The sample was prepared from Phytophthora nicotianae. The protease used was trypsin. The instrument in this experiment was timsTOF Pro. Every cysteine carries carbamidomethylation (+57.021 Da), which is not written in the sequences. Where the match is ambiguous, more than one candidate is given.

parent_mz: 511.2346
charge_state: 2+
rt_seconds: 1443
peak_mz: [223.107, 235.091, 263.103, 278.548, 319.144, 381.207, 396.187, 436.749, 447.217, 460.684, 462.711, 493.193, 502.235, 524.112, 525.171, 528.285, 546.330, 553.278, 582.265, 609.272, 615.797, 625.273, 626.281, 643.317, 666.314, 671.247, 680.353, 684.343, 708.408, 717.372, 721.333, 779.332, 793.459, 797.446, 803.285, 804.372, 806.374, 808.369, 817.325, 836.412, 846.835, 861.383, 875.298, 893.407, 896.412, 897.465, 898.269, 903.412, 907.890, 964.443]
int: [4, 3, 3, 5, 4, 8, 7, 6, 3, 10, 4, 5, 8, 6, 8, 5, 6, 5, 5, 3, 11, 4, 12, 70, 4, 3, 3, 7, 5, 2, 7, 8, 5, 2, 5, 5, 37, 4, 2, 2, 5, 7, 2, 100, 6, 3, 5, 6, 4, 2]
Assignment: GASYDFSFK
Estimated confidence: almost certain, 99%
Modifications: none; Chemical formula: C48H64N10O15; Monoisotopic mass: 1020.4553 Da; Precursor mass error: -0.6 ppm; Matched intensity: 53%; Backbone bonds with an ion: 5 of 8; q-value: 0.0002; Source protein: UBC core domain-containing protein (L914_18488, W2K7X1); Organism: Phytophthora nicotianae; Precursor neutral mass: 1020.455 Da; Order not shown by the fragments: F6-K9
Matched peaks:
| m/z | ion |
|---|---|
| 528.285 | y4+ |
| 643.317 | y5+ |
| 806.374 | y6+ |
| 893.407 | y7+ |
| 964.443 | y8+ |
| 626.281 | y5-NH3+ |
| 502.235 | prec-H2O++ |
| 263.103 | int. DF |